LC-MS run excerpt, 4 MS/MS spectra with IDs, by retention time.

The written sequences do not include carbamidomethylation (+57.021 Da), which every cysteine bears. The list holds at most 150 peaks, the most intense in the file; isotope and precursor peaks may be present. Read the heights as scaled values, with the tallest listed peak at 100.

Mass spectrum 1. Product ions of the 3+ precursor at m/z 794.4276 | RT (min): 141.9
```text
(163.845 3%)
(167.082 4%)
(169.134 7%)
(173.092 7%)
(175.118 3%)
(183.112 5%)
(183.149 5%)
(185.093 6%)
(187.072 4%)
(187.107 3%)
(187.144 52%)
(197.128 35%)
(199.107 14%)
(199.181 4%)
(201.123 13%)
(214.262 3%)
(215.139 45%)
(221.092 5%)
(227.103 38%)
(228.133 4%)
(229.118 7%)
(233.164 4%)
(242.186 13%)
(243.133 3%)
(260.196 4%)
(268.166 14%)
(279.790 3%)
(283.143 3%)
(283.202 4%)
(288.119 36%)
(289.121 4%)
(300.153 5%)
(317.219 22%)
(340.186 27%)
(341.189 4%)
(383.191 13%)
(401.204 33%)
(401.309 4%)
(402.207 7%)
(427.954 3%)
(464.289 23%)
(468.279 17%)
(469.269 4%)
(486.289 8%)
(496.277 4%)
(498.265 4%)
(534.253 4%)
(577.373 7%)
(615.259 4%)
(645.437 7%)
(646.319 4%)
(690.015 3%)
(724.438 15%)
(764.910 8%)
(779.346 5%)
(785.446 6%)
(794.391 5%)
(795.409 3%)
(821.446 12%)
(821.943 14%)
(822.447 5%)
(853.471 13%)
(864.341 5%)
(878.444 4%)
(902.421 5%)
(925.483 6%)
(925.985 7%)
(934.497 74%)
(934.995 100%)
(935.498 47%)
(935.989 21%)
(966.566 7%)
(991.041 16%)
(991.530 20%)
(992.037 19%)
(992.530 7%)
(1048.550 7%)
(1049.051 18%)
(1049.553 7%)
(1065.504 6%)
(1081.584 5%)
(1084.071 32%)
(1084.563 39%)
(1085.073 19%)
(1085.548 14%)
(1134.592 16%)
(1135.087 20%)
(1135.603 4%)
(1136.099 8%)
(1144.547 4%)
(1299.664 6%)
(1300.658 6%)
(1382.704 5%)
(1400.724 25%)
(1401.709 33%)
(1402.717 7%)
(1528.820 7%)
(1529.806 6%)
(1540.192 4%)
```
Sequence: LTADLPELKTW(diox)DLEFLFGIK
Estimated confidence: 90%
Alternative assignments: n/a
Annotated peaks: y(2) 260.196; y(3) 317.219; y(4) 464.289; y(5) 577.373; y(6) 724.438; y(8) 966.566; y(9) 1081.584; y(10) 1299.664; y(11) 1400.724; y(13)(2+) 821.446; y(15)(2+) 934.497; y(16)(2+) 991.041; y(17)(2+) 1048.550; y(18)(2+) 1084.071; y(19)(2+) 1134.592; b(2) 215.139; b(4) 401.204; b(8) 853.471; b(11) 1300.658; b(13)(2+) 764.910; y(2)-H2O 242.186; y(11)-H2O 1382.704; y(15)-H2O(2+) 925.483; b(2)-H2O 197.128; b(3)-H2O 268.166; b(4)-H2O 383.191; b(5)-H2O 496.277; a(2) 187.144; internal-TA 173.092; internal-AD 187.072; internal-PE-CO 199.107; internal-DL-CO 201.123; internal-PE 227.103; internal-DL 229.118; internal-EL 243.133; internal-TAD 288.119; internal-LPE 340.186; internal-PELK 468.279; internal-TAD+i 289.121; internal-LPE+i 341.189; b(4)+i 402.207; y(13)(2+)+i 821.943; y(13)(2+)+2i 822.447; y(15)-H2O(2+)+i 925.985; y(15)(2+)+i 934.995; y(15)(2+)+2i 935.498; y(17)(2+)+i 1049.051; y(17)(2+)+2i 1049.553; y(18)(2+)+i 1084.563; y(18)(2+)+2i 1085.073; y(19)(2+)+i 1135.087

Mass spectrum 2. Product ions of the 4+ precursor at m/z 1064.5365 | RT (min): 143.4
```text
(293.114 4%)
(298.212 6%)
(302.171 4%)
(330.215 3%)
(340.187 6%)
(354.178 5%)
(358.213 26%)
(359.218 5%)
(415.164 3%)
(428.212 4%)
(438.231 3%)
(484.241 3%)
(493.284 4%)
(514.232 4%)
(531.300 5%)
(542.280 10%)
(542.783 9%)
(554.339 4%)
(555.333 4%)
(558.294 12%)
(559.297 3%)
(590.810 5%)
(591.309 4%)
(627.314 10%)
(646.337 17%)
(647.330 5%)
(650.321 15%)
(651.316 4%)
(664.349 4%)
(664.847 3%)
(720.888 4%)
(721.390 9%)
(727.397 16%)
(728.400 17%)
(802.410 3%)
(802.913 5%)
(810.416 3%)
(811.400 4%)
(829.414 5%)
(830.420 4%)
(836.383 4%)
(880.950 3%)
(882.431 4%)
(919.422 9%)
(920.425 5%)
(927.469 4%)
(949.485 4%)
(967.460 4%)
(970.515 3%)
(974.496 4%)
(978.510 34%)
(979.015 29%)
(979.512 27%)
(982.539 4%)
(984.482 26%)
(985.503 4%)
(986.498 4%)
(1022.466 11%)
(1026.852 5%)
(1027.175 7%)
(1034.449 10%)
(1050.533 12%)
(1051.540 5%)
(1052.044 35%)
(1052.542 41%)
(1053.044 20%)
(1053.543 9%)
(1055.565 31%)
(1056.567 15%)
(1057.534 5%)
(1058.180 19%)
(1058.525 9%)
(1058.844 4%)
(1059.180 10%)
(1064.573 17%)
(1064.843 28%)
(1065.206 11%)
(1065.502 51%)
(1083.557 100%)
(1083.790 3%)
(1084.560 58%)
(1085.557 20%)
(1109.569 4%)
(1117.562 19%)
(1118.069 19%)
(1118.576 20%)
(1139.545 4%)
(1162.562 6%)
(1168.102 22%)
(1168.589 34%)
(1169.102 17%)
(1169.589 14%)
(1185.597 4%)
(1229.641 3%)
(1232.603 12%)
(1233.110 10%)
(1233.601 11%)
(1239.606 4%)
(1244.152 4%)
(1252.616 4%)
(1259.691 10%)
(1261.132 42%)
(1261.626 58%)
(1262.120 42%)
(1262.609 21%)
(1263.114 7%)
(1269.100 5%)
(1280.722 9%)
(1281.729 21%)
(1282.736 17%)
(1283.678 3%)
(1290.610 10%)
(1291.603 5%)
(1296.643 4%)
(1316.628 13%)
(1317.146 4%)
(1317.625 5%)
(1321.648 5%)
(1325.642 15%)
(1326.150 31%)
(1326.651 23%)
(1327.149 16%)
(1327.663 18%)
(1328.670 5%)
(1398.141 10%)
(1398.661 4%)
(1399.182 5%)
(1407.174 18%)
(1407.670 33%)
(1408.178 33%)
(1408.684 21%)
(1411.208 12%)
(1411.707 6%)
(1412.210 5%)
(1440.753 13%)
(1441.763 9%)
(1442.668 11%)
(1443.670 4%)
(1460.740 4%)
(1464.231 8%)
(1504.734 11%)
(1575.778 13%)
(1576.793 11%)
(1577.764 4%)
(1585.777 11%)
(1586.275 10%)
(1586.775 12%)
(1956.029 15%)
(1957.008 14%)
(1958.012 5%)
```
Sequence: NFLRDPPSGVPFLYEGETMFPVALATLQKDENLEQMR at M+2
Estimated confidence: 99%
Alternative assignments: n/a
Annotated peaks: y(7) 919.422; y(8) 1034.449; y(9) 1162.562; y(10) 1290.610; y(12) 1504.734; y(13) 1575.778; y(17) 1956.029; y(17)(2+) 978.510; y(18)(2+) 1052.044; y(19)(2+) 1117.562; y(20)(2+) 1168.102; y(21)(2+) 1232.603; y(22)(2+) 1261.132; y(23)(2+) 1325.642; y(24)(2+) 1407.174; y(27)(2+) 1585.777; y(27)(3+) 1057.534; y(29)(3+) 1109.569; b(4) 531.300; b(5) 646.337; b(8) 927.469; b(9) 984.482; b(10) 1083.557; b(10)(2+) 542.280; b(11)(2+) 590.810; b(12)(2+) 664.349; b(13) 1440.753; b(13)(2+) 720.888; b(14)(2+) 802.410; y(22)-NH3(2+) 1252.616; y(23)-H2O(2+) 1316.628; y(23)-NH3(2+) 1317.146; y(24)-NH3(2+) 1398.661; b(9)-NH3 967.460; b(9)-NH3(2+) 484.241; a(10) 1055.565; internal-YE 293.114; internal-PFL 358.213; internal-PPSGV 438.231; internal-PFLYE 650.321; internal-PFL+i 359.218; b(10)(2+)+i 542.783; b(11)(2+)+i 591.309; b(12)(2+)+i 664.847; b(13)(2+)+i 721.390; b(14)(2+)+i 802.913; y(7)+i 920.425; y(17)(2+)+i 979.015; y(17)(2+)+2i 979.512; y(18)(2+)+i 1052.542; y(18)(2+)+2i 1053.044; y(18)(2+)+3i 1053.543; a(10)+i 1056.567; b(10)+i 1084.560; b(10)+2i 1085.557; y(19)(2+)+i 1118.069; y(19)(2+)+2i 1118.576; y(21)(2+)+i 1233.110; y(21)(2+)+2i 1233.601; y(22)(2+)+i 1261.626; y(22)(2+)+2i 1262.120; y(10)+i 1291.603; y(23)(2+)+i 1326.150; y(23)(2+)+2i 1326.651; y(23)(2+)+3i 1327.149; y(24)(2+)+i 1407.670; y(24)(2+)+2i 1408.178; y(24)(2+)+3i 1408.684; b(13)+i 1441.763; y(13)+i 1576.793; y(27)(2+)+i 1586.275; y(27)(2+)+2i 1586.775

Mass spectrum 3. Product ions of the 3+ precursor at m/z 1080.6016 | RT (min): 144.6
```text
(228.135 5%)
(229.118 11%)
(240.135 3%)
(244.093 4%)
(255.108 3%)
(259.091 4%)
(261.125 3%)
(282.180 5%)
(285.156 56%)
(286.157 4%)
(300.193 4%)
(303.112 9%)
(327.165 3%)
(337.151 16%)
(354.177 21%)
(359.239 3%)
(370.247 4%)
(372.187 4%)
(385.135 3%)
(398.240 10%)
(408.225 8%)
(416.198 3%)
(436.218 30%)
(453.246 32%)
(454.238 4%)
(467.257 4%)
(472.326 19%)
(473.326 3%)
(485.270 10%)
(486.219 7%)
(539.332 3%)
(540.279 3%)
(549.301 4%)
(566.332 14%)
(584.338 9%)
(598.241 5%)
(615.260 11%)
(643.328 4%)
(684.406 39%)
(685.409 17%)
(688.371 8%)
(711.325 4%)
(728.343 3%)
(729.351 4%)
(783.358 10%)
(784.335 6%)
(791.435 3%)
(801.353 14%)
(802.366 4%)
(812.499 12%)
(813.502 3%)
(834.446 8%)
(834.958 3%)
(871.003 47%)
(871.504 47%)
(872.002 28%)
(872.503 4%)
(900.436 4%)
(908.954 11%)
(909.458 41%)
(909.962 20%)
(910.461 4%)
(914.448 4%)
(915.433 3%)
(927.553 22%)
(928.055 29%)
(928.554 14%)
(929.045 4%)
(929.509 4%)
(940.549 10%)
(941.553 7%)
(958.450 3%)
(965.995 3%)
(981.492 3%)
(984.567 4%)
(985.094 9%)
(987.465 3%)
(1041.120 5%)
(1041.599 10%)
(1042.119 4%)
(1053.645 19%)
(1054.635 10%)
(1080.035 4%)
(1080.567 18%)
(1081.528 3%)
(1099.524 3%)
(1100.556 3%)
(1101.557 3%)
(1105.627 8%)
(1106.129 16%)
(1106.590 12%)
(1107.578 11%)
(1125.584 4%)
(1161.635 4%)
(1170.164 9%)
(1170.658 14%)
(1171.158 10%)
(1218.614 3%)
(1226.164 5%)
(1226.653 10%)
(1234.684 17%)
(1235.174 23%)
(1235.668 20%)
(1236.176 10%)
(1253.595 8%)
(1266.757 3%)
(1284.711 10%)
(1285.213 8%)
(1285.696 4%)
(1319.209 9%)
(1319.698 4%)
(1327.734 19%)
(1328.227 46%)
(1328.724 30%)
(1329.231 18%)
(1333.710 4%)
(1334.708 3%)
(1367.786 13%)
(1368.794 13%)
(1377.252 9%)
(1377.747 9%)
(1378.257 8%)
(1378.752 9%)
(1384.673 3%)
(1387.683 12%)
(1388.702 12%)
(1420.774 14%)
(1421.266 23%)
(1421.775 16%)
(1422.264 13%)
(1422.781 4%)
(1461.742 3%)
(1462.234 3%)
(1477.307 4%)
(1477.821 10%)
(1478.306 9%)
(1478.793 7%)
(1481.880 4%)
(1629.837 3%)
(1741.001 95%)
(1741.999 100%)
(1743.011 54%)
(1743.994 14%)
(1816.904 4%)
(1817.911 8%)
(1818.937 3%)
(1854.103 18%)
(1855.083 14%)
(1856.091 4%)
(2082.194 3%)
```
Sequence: GQVLSVSVEEENIIPYITNVLQKPDLALR at M+2
Estimated confidence: 99%
Alternative assignments: n/a
Annotated peaks: y(3) 359.239; y(4) 472.326; y(6) 684.406; y(7) 812.499; y(8) 940.549; y(9) 1053.645; y(11) 1266.757; y(12) 1367.786; y(15) 1741.001; y(15)(2+) 871.003; y(16) 1854.103; y(16)(2+) 927.553; y(18)(2+) 1041.120; y(19)(2+) 1105.627; y(20)(2+) 1170.164; y(21)(2+) 1234.684; y(23)(2+) 1327.734; y(24)(2+) 1377.252; y(25)(2+) 1420.774; y(26)(2+) 1477.307; b(3) 285.156; b(4) 398.240; b(5) 485.270; b(6) 584.338; b(13) 1384.673; y(20)-NH3(2+) 1161.635; y(21)-NH3(2+) 1226.164; y(23)-NH3(2+) 1319.209; b(5)-H2O 467.257; b(6)-H2O 566.332; b(12)-H2O 1253.595; a(4) 370.247; internal-QV 228.135; internal-VE 229.118; internal-EN 244.093; internal-EE 259.091; internal-PY 261.125; internal-VLS-H2O 282.180; internal-VLS 300.193; internal-EENI 486.219; internal-PYITNV 688.371; b(3)+i 286.157; y(4)+i 473.326; y(6)+i 685.409; y(7)+i 813.502; y(15)(2+)+i 871.504; y(15)(2+)+2i 872.002; y(15)(2+)+3i 872.503; y(16)(2+)+i 928.055; y(16)(2+)+2i 928.554; y(8)+i 941.553; y(19)(2+)+i 1106.129; y(20)(2+)+i 1170.658; y(20)(2+)+2i 1171.158; y(23)(2+)+i 1328.227; y(23)(2+)+2i 1328.724; y(23)(2+)+3i 1329.231; y(12)+i 1368.794; y(24)(2+)+i 1377.747; y(24)(2+)+2i 1378.257; y(24)(2+)+3i 1378.752; y(25)(2+)+i 1421.266; y(25)(2+)+2i 1421.775; y(26)(2+)+i 1477.821; y(15)+i 1741.999; y(15)+2i 1743.011

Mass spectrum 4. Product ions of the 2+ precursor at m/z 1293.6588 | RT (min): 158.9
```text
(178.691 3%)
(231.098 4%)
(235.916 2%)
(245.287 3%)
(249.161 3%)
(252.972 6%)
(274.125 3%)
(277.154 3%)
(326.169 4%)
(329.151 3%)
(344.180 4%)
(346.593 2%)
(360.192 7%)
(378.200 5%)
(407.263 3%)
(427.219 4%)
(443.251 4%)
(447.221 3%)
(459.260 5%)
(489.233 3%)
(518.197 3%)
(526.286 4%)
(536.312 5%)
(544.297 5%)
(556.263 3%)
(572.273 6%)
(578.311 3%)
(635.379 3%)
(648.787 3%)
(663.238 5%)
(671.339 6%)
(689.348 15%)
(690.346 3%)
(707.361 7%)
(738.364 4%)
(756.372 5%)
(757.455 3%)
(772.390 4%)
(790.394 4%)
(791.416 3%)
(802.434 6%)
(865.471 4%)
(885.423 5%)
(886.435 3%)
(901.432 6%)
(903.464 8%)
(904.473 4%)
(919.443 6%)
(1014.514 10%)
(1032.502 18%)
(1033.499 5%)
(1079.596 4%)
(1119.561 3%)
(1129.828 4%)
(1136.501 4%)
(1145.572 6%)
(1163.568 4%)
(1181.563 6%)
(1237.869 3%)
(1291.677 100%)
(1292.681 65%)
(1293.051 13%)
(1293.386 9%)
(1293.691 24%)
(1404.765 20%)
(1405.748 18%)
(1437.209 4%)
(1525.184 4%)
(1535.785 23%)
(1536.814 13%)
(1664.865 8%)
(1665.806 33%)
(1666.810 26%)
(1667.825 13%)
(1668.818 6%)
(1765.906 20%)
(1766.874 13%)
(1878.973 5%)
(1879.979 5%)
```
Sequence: IYTVTELTEMLPDTLTEVEFIK at M+1
Estimated confidence: 90%
Alternative assignments: n/a
Annotated peaks: y(3) 407.263; y(4) 536.312; y(5) 635.379; y(7) 865.471; y(9) 1079.596; y(11) 1291.677; y(12) 1404.765; y(13) 1535.785; y(14) 1664.865; y(15) 1765.906; y(16) 1878.973; b(2) 277.154; b(3) 378.200; b(5) 578.311; b(6) 707.361; b(10) 1181.563; b(3)-H2O 360.192; b(4)-H2O 459.260; b(6)-H2O 689.348; b(7)-H2O 802.434; b(8)-H2O 903.464; b(10)-H2O 1163.568; a(2) 249.161; internal-TE 231.098; internal-LPD 326.169; internal-TEL 344.180; internal-LPDT 427.219; internal-VTEL 443.251; b(6)-H2O+i 690.346; b(8)-H2O+i 904.473; y(11)+i 1292.681; y(11)+2i 1293.691; y(16)+i 1879.979

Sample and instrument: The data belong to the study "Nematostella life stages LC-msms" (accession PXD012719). Sample organism: Nematostella vectensis. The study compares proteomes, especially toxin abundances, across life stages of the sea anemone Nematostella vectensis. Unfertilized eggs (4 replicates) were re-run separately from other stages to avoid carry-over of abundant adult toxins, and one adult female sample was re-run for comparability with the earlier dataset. Digestion enzyme: trypsin. Fragmentation was carried out by HCD, with Q Exactive as the instrument.